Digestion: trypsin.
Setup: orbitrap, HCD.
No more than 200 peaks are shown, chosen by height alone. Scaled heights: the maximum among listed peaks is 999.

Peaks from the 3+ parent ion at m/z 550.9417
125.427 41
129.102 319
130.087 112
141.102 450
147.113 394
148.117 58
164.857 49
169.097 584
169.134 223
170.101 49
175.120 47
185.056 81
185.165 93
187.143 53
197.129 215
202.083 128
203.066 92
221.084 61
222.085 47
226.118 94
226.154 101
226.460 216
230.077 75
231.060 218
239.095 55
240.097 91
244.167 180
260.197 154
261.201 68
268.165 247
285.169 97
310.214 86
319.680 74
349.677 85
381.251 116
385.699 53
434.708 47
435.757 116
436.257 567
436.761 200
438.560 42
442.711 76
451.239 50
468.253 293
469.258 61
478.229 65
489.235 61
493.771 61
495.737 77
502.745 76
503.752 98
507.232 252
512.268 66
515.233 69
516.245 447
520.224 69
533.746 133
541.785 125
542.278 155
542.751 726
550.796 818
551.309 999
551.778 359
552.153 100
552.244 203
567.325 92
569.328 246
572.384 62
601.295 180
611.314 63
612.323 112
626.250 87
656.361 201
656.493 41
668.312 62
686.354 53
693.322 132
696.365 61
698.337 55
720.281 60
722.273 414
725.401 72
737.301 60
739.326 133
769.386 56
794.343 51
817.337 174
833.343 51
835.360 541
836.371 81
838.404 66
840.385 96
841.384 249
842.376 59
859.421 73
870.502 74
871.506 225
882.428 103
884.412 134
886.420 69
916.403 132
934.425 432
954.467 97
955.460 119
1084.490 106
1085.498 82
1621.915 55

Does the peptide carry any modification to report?
No, there is none to report.

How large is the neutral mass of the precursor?
It comes to 1649.803 Da, via (m/z − 1.00728) × 3.

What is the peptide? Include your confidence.
- TLRDDPADAEVPSHK 99%

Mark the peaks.
129.102  y1-H2O
130.087  y1-NH3
147.113  y1
148.117  y1 13C
187.143  a2
197.129  b2-H2O
226.118  y4-NH3 2+
349.677  b6 2+
442.711  b8 2+
468.253  y4
469.258  y4 13C
478.229  b9 2+
533.746  b10-H2O 2+
542.751  b10 2+
567.325  y5
601.295  b5
696.365  y6
698.337  b6
769.386  b7
882.428  y8
884.412  b8
955.460  b9
1084.490  b10
1085.498  b10 13C